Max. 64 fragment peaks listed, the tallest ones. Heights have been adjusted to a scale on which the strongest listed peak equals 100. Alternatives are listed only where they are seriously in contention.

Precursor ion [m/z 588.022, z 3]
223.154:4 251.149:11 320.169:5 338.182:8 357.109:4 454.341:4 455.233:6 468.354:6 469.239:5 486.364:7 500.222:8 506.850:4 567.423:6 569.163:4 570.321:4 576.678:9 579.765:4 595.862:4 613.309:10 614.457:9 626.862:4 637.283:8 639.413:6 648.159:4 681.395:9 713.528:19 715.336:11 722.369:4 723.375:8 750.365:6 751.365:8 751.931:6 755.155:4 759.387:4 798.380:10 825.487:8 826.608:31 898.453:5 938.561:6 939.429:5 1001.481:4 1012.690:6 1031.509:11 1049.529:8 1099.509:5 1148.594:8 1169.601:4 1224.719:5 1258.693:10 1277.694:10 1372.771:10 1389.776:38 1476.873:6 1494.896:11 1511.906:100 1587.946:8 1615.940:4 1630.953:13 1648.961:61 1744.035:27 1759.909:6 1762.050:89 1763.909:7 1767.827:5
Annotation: 1511.906 (y12), 1762.050 (prec), 1648.961 (y13), 1389.776 (b11), 826.608 (y7), 713.528 (y6), 1630.953 (y13-H2O), 1494.896 (y12-NH3), 251.149 (b2), 1031.509 (b8-H2O), 613.309 (b5), 1258.693 (b10-H2O), 614.457 (y5), 500.222 (int HSFQ), 338.182 (b3), 1049.529 (b8), 1148.594 (b9), 1587.946 (a13), 486.364 (y4), 750.365 (b6), 751.931 (b12(2+)), 1012.690 (y8), 468.354 (y4-H2O), 639.413 (y10(2+)), 320.169 (b3-H2O), 454.341 (int LVKL), 506.850 (y8(2+)), 722.369 (a6), 223.154 (a2), 1615.940 (b13)
Top candidate: LHSFQHWLVKLIIK
Estimated probability: 99%
Lower-ranked matches: nothing close
Chemical formula: C87H136N22O17
Calculated monoisotopic mass: 1761.0454 Da
Matched intensity: 70%
Backbone bonds with an ion: 13 of 13
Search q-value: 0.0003
Precursor neutral mass: 1761.044 Da
Residues the ladder does not order: none

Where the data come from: Source species: Mus musculus. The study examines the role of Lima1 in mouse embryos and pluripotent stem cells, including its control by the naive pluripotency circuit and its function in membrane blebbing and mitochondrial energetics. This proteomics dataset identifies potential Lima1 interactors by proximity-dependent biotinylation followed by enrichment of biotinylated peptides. Sample conditions: treatment: proximity-dependent biotinylation of Lima1 interactors; extract: anti-biotin antibody enrichment of biotinylated peptides. Proteins were digested with trypsin. Instrument for these spectra: timsTOF Pro. Where isotope peaks gave a fragment's charge, it was converted to its singly charged m/z.